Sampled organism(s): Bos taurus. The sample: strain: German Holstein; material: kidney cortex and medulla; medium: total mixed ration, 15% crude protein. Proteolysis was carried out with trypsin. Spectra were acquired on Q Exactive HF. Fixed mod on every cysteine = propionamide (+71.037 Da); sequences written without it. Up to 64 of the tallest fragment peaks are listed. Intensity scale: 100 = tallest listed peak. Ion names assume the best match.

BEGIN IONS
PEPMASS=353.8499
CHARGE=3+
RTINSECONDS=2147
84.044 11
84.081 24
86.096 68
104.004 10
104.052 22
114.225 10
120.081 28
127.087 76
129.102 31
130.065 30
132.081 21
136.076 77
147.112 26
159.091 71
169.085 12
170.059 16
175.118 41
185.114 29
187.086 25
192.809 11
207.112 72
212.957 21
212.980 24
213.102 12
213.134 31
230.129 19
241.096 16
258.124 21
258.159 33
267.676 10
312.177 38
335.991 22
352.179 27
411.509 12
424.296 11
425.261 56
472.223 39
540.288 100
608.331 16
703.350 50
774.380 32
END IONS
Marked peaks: 175.118 [y1 +R]; 312.177 [y2 +H]; 425.261 [y3 +I]; 213.134 [y3 2+]; 540.288 [y4 +D]; 703.350 [y5 +Y]; 352.179 [y5 2+]; 774.380 [y6 +A]; 472.223 [y7-NH3 2+]; 258.159 [a2]; 230.129 [int WA-CO]; 258.124 [int WA]; 86.096 [L/I immonium]; 136.076 [Y immonium]; 159.091 [W immonium]
Call: VWAYDIHR (secure)
PTMs: none
Chemical formula: C50H70N14O12
Calculated monoisotopic mass: 1058.5298 Da
From protein: Adenine nucleotide translocase lysine methyltransferase (ANTKMT, A0AAA9SB58)
Stretches of unproven order: V1-W2